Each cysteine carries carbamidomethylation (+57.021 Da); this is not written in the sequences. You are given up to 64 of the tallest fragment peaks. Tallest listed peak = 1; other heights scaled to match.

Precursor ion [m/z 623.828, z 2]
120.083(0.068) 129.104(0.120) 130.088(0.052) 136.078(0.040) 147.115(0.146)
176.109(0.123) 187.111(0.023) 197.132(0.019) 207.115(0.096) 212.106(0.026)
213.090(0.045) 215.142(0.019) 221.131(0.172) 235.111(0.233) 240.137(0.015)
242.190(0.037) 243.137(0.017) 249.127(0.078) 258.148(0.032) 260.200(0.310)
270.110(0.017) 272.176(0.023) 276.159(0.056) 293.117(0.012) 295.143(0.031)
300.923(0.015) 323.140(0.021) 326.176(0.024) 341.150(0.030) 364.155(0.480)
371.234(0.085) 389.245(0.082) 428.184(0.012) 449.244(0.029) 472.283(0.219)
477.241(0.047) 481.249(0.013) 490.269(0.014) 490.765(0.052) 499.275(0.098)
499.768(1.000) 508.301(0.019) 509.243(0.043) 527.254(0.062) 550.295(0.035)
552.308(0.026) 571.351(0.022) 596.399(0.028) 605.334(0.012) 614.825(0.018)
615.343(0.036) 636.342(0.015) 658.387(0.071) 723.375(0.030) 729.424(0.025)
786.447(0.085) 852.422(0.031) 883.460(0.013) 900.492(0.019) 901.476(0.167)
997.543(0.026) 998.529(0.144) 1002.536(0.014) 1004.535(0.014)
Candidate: FTPN[+0.9840]GASVPVEK, probability 0.98
Calculated monoisotopic mass: 1245.6241 Da | Intensity explained: 56% | Cleavages seen: 10 of 11 | Measured neutral mass: 1245.641 Da | Order taken from the database: P9-V10
Fragment matches:
| m/z | ion |
|---|---|
| 120.083 | imm(F) |
| 129.104 | y(1)-H2O |
| 130.088 | y(1)-NH3 |
| 147.115 | y(1) |
| 187.111 | int SV |
| 197.132 | int VP |
| 213.090 | int PN[+0.9840] |
| 221.131 | a(2) |
| 249.127 | b(2) |
| 258.148 | y(2)-H2O |
| 270.110 | int PN[+0.9840]G |
| 276.159 | y(2) |
| 326.176 | int PVE |
| 341.150 | int PN[+0.9840]GA |
| 428.184 | int PN[+0.9840]GAS |
| 472.283 | y(4) |
| 490.765 | y(10)-H2O++ |
| 499.768 | y(10)++ |
| 527.254 | int PN[+0.9840]GASV |
| 550.295 | y(11)++ |
| 571.351 | y(5) |
| 614.825 | p-H2O++ |
| 658.387 | y(6) |
| 729.424 | y(7) |
| 786.447 | y(8) |
| 883.460 | y(9)-H2O |
| 901.476 | y(9) |
| 998.529 | y(10) |

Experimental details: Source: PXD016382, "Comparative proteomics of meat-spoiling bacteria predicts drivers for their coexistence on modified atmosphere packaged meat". Conditions of this sample: material: bacterial cells; medium: meat simulation medium; time: exponential growth phase. Digestion protease: trypsin. MS/MS on Q Exactive HF-X, fragmentation by HCD.